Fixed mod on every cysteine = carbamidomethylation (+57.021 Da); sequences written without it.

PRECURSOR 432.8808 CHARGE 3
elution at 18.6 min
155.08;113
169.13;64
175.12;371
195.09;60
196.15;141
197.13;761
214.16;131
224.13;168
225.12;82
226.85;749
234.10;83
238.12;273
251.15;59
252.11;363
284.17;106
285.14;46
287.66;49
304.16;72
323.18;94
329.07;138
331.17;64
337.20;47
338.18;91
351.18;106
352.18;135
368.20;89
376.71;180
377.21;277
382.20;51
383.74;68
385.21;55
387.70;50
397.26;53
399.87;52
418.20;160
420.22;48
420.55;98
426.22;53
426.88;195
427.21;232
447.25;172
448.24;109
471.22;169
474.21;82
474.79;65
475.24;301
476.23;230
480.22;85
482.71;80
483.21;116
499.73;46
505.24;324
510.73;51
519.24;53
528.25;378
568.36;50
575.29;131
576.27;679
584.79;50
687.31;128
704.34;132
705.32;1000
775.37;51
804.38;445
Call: QLGGHVEASNER
Reliability: 99%
Close rivals: none
Molecular formula: C52H85N19O20
Calculated mass: 1295.6218 Da
Error: -1.0 ppm
Intensity explained: 59%
Backbone bonds with an ion: 11 of 11
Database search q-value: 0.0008
Protein: GMP synthase [glutamine-hydrolyzing] (guaA, P64295)
Position in protein: 95-106
Species: Escherichia coli
Termini: one end was not made by the enzyme
Annotated peaks: 175.12 is y1; 195.09 is internal GH; 214.16 is a2; 225.12 is b2-NH3; 238.12 is b5-H2O++; 252.11 is internal GGH; 287.66 is b6-H2O++; 304.16 is y2; 338.18 is b4-H2O; 351.18 is internal GGHV; 352.18 is b7-H2O++; 387.70 is b8-H2O++; 418.20 is y3; 426.88 is precursor-H2O+++; 427.21 is precursor-NH3+++; 471.22 is y8++; 475.24 is b5-H2O; 476.23 is b5-NH3; 499.73 is y9++; 505.24 is y4; 519.24 is y10-H2O++; 528.25 is y10++; 575.29 is b6-NH3; 576.27 is y5; 584.79 is y11++; 687.31 is y6-H2O; 704.34 is b7-NH3; 705.32 is y6; 775.37 is b8-NH3; 804.38 is y7

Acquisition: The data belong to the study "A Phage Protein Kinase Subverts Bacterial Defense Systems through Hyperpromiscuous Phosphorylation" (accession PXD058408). Taxon: Escherichia coli. The sample: material: cells. The proteins were cleaved with trypsin. Precursor fragmentation: HCD.